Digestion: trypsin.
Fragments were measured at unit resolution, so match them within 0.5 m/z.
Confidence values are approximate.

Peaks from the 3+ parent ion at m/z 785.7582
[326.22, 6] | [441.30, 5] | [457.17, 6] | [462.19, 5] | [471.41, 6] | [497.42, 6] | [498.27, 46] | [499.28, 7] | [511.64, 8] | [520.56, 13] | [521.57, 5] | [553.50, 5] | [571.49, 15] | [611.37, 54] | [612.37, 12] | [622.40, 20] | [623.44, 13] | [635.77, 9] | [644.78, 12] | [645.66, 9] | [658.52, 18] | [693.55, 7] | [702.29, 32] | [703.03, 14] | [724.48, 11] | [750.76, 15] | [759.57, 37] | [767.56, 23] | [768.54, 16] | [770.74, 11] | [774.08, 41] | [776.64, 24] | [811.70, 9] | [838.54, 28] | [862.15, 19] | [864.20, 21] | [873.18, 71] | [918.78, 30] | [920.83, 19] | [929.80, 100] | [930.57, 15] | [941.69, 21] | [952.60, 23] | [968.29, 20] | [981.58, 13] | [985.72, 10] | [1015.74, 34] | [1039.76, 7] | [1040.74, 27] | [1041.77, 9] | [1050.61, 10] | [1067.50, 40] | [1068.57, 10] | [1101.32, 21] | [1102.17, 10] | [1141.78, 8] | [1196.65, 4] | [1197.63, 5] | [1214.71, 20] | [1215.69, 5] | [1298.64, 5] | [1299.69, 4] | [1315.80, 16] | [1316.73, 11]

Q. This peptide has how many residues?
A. 22 residues in total.

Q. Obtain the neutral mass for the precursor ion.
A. 2354.253 Da, i.e. (m/z − 1.00728) × 3.

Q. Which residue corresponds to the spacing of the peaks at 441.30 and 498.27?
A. For a gap of 56.97, the match is glycine (G), with residue mass 57.02.

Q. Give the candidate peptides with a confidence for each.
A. K[+8.0142]LK[+8.0142]PEDTIVTFDNGGIIGDGNK[+8.0142] (confidence 0.99)

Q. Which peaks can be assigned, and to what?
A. 326.22 y3, 441.30 y4, 498.27 y5, 611.37 y6, 724.48 y7, 838.54 y9, 952.60 y10, 1067.50 y11, 1214.71 y12, 1315.80 y13, 658.52 y13²⁺, 985.72 y19²⁺, 941.69 b8, 471.41 b8²⁺, 1040.74 b9, 1141.78 b10, 571.49 b10²⁺, 702.29 b12²⁺, 759.57 b13²⁺, 873.18 b16²⁺, 929.80 b17²⁺, 1015.74 b19²⁺, 1050.61 y11-NH3, 1196.65 y12-H2O, 1197.63 y12-NH3, 1298.64 y13-NH3, 693.55 b12-H2O²⁺, 920.83 b17-H2O²⁺, 864.20 b16-H2O²⁺ or y17-NH3²⁺, 1101.32 b21²⁺ or y21-H2O²⁺, 499.28 y5 13C, 612.37 y6 13C, 1041.77 b9 13C, 1068.57 y11 13C, 1215.69 y12 13C, 1299.69 y13-NH3 13C, 1316.73 y13 13C

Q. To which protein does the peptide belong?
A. DAHP synthetase-chorismate mutase (NWMN_1630, A0A0H3K927), residues 98 to 119.

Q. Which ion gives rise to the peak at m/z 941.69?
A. mz=941.69; ion=b8; description=the first 8 residues (KLKPEDTI), charge 1+

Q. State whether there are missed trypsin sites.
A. None.